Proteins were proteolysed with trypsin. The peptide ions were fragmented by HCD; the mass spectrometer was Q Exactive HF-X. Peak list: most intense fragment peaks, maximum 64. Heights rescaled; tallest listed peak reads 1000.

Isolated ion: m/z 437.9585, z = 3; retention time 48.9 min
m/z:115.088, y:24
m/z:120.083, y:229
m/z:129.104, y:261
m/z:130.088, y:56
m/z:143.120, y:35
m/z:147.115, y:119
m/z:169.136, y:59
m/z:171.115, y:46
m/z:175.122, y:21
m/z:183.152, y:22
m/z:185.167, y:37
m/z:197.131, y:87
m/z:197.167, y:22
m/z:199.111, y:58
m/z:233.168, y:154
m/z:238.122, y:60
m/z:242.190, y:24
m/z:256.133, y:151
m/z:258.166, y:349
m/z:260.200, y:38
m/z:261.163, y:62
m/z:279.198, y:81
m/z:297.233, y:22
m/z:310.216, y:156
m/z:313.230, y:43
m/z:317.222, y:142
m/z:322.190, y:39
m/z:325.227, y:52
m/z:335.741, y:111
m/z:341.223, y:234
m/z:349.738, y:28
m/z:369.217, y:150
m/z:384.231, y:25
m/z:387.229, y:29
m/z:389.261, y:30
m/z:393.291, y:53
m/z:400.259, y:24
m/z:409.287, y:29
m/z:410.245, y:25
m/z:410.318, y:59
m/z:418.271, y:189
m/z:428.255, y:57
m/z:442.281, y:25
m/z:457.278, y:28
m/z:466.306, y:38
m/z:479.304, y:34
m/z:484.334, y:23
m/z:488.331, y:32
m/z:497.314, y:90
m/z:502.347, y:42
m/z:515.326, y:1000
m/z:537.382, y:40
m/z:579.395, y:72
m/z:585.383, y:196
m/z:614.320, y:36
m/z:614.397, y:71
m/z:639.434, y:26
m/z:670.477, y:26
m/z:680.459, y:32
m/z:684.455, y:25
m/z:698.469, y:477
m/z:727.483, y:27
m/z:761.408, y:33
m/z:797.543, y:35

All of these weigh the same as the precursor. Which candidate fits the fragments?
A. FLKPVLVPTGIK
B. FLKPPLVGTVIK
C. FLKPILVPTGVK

Option A: FLKPVLVPTGIK.

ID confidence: almost certain
Interpreted peaks: 120.083 is imm. F, 129.104 is y1-H2O, 130.088 is y1-NH3, 143.120 is internal GI-CO, 147.115 is y1, 169.136 is internal PV-CO, 171.115 is internal GI, 197.131 is internal PV, 199.111 is internal PT, 233.168 is a2, 238.122 is internal PTG-H2O, 242.190 is y2-H2O, 256.133 is internal PTG, 258.166 is y5²⁺, 260.200 is y2, 261.163 is b2, 310.216 is internal PVL, 317.222 is y3, 325.227 is internal KPV, 341.223 is b6-NH3²⁺, 349.738 is b6²⁺, 369.217 is internal PTGI, 389.261 is b3, 400.259 is y4-H2O, 409.287 is internal PVLV, 418.271 is y4, 497.314 is y5-H2O, 515.326 is y5, 585.383 is b5, 614.397 is y6, 670.477 is a6, 680.459 is b6-H2O, 698.469 is b6, 727.483 is y7, 797.543 is b7